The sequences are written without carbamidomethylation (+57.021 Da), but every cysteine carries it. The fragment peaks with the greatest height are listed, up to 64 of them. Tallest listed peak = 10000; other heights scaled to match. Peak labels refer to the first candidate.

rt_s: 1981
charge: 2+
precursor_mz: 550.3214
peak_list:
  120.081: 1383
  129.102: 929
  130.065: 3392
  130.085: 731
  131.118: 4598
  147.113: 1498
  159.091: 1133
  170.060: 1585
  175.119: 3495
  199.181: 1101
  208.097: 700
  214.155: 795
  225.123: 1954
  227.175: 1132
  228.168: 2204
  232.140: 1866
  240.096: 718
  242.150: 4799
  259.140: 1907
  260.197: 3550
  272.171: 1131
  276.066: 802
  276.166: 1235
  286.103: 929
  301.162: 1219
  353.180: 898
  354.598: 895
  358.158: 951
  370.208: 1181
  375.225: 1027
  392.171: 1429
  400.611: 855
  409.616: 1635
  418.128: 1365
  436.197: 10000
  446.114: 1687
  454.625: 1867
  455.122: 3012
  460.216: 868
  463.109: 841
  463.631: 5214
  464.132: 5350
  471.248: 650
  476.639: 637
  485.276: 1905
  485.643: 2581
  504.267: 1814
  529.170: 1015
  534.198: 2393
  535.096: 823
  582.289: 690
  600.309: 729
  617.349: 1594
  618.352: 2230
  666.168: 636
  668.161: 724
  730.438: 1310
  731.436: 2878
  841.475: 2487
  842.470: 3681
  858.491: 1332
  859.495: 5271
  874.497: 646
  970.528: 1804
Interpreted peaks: 129.102 [y1-H2O], 130.085 [y1-NH3], 147.113 [y1], 214.155 [a2], 225.123 [b2-NH3], 242.150 [b2], 260.197 [y2], 353.180 [b3-NH3], 358.158 [internal IED], 370.208 [b3], 375.225 [y3], 471.248 [internal LIED], 504.267 [y4], 617.349 [y5], 730.438 [y6], 841.475 [y7-NH3], 858.491 [y7]
First choice: LQQLIEDLK (firm, 99%)
PTMs: none
Calculated mass: 1098.6285 Da
Precursor error: -0.2 ppm
Intensity explained: 23%
Bond coverage: 7 of 8
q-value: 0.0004
Observed mass: 1098.628 Da
Residues the ladder does not order: L1-Q2

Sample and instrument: Sample species: Equus caballus. Conditions of this sample: material: spermatozoa (semen pellet). The proteins underwent trypsin digestion. Fragmentation was carried out by HCD, with Q Exactive HF as the instrument.